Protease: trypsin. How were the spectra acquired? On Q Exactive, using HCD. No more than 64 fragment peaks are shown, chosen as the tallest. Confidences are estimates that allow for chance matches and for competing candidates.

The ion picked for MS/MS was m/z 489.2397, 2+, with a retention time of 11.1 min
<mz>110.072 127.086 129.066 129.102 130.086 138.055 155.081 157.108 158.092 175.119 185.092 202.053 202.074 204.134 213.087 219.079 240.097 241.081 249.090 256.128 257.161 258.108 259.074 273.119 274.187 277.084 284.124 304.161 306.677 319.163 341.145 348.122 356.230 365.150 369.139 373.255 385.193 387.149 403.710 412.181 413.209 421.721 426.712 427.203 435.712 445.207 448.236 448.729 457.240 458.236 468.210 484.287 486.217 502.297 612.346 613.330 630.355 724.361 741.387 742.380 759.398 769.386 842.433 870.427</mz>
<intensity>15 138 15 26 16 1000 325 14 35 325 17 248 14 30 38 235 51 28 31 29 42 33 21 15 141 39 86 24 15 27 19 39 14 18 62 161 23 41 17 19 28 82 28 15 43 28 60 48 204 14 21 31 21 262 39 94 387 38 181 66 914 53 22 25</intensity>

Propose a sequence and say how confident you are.
AM(+15.99)EQEVVR, very high

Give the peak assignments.
155.081 -> b2-CH4SO+, 157.108 -> y1-H2O+, 158.092 -> y1-NH3+, 175.119 -> y1+, 219.079 -> b2+, 240.097 -> int. EQ-H2O, 249.090 -> int. M(+15.99)E-CO, 257.161 -> y2-NH3+, 258.108 -> int. EQ, 259.074 -> int. M(+15.99)E-H2O, 274.187 -> y2+, 277.084 -> int. M(+15.99)E, 284.124 -> b3-CH4SO+, 306.677 -> y5-H2O++, 348.122 -> b3+, 356.230 -> y3-NH3+, 369.139 -> int. EQE-H2O, 373.255 -> y3+, 387.149 -> int. EQE, 412.181 -> b4-CH4SO+, 445.207 -> y7-NH3++, 457.240 -> prec-CH4SO++, 484.287 -> y4-H2O+, 486.217 -> int. EQEV, 502.297 -> y4+, 612.346 -> y5-H2O+, 613.330 -> y5-NH3+, 630.355 -> y5+, 741.387 -> y6-H2O+, 759.398 -> y6+, 842.433 -> y7-CH4SO+

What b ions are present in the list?
b2 and b3.

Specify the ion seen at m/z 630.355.
m/z 630.355 represents y5+, namely the last 5 residues (QEVVR), charge 1+.

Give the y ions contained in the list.
y1, y2, y3, y4, y5 and y6.

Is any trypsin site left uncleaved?
Zero missed sites.